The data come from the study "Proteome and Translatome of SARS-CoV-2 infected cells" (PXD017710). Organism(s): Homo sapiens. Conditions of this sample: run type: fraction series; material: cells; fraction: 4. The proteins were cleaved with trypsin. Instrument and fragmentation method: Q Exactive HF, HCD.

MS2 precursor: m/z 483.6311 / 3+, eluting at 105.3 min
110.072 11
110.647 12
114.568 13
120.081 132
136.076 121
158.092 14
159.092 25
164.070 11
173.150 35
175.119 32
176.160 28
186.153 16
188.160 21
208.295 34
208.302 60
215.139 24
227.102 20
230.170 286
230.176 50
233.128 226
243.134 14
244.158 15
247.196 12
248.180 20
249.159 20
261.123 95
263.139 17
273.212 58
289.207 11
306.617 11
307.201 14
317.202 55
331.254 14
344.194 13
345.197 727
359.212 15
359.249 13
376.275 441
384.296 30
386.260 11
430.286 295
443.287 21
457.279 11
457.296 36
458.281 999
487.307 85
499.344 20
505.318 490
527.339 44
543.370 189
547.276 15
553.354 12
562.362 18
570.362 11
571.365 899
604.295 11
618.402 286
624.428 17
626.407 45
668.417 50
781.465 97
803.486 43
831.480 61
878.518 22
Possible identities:
1) (+229.16)-DLIPYLEK(+229.16) (99%)
Calculated monoisotopic mass: 1447.8692 Da | Share of listed intensity explained: 85% | Bonds covered: 7 of 7 | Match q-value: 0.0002 | Taxon: Homo sapiens | Measured neutral mass: 1447.871 Da
Explained peaks: imm Y 136.076, internal-LE-CO 215.139, whole tag 230.170, internal-PY-CO 233.128, internal-LE 243.134, y2-H2O^2 244.158, internal-PY 261.123, a1 317.202, b1 345.197, y1-NH3 359.249, y1 376.275, a2 430.286, b2 458.281, y2-H2O 487.307, y2 505.318, a3 543.370, b3-H2O 553.354, b3 571.365, y3 618.402, b4 668.417, y4 781.465, a5 803.486, b5 831.480, y5 878.518